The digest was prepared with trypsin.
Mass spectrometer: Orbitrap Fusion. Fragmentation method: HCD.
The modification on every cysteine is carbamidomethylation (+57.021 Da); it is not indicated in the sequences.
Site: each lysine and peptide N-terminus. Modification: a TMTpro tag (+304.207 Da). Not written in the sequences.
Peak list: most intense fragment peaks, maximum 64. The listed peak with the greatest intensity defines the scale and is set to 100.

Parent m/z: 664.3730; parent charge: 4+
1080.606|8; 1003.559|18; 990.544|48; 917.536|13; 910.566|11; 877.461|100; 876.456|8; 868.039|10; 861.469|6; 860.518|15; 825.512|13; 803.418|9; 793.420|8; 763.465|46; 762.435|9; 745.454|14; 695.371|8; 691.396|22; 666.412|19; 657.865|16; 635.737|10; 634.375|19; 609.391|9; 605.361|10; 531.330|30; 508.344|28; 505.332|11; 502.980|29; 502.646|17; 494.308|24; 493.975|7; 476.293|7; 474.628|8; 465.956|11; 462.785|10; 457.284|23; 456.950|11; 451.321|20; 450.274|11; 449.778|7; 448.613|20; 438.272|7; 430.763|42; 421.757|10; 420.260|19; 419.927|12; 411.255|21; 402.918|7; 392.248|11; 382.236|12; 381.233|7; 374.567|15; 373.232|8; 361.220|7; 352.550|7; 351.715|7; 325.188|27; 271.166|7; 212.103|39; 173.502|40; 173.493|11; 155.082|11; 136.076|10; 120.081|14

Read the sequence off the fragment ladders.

At charge 4+, a precursor m/z of 664.3730 gives a neutral mass of 2653.463 Da.

y series, C-terminal residue first, counted from water plus a proton (19.018):
y1 451.321: +432.303 = K(+304.21)
y2 508.344: +57.023 = G
y3 609.391: +101.047 = T
y4 666.412: +57.021 = G
y5 763.465: +97.053 = P
y6 860.518: +97.053 = P
y7 917.536: +57.018 = G
y8 1080.606: +163.070 = Y
From the final y ion to the full peptide (MH+): 1573.86 = a gap (residues unknown)

b ions in order from the N-terminus, measured from a proton (1.007):
b1 392.248: +391.241 = S with the terminal +304.21
b2 505.332: +113.084 = L/I
b3 634.375: +129.043 = E
b4 691.396: +57.021 = G
b5 762.435: +71.039 = A
b6 877.461: +115.026 = D
b7 990.544: +113.083 = L/I

Given the precursor mass, the b ion at 990.544 and the y ion at 1080.606 break bonds that are 584.33 apart: a gap (residues unknown)

Reading, N- to C-terminus: SLEGADL[584.33 Da]YGPPGTGK (unresolved stretches are given as masses). Read L as L or I.

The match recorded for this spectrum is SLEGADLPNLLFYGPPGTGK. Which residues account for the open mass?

PNLLF weighs 584.332, for the gap of 584.33.
The peptide's calculated mass is 2653.461 Da.

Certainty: high
Annotation:
ion	m/z
imm F	120.081
imm Y	136.076
internal GP	155.082
internal PN	212.103
internal LPN	325.188
y5-H2O²⁺	373.232
y5²⁺	382.236
b1	392.248
y6-H2O²⁺	421.757
y6²⁺	430.763
internal LPNL	438.272
y1	451.321
b2	505.332
y2	508.344
y3	609.391
b3	634.375
y4	666.412
b4	691.396
y5-H2O	745.454
b5	762.435
y5	763.465
y6	860.518
b6	877.461
y7	917.536
b7	990.544
y8	1080.606